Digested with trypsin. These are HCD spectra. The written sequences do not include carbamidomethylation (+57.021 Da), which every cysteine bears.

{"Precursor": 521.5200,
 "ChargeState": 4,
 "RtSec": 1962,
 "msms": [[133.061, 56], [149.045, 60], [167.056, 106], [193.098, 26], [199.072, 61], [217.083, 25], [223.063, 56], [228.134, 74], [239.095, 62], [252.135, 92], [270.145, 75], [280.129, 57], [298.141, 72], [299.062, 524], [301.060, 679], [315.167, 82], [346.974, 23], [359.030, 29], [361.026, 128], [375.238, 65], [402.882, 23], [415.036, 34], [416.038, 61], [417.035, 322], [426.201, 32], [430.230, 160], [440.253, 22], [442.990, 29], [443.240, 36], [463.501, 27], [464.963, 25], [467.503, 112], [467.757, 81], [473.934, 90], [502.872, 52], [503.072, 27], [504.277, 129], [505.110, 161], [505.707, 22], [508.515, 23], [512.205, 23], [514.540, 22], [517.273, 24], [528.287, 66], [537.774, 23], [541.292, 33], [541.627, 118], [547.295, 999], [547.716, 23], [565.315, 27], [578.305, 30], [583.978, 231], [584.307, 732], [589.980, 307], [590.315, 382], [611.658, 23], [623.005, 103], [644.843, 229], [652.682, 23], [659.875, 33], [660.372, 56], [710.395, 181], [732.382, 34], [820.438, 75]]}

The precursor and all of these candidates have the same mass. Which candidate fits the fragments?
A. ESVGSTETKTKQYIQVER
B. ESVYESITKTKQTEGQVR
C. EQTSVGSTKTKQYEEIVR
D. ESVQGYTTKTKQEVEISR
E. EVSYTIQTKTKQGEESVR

D = ESVQGYTTKTKQEVEISR.

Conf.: fairly confident
Ion assignments: 375.238 y3, 504.277 y4, 732.382 y6, 659.875 y11^2, 440.253 y11^3, 710.395 y12^2, 473.934 y12^3, 528.287 y13^3, 820.438 y14^2, 547.295 y14^3, 589.980 y15^3, 623.005 y16^3, 467.503 y16^4, 217.083 b2, 199.072 b2-H2O, 298.141 b3-H2O, 426.201 b4-H2O, 517.273 p-NH3^4, 315.167 internal SVQ, 467.757 y16^4 isotope, 590.315 y15^3 isotope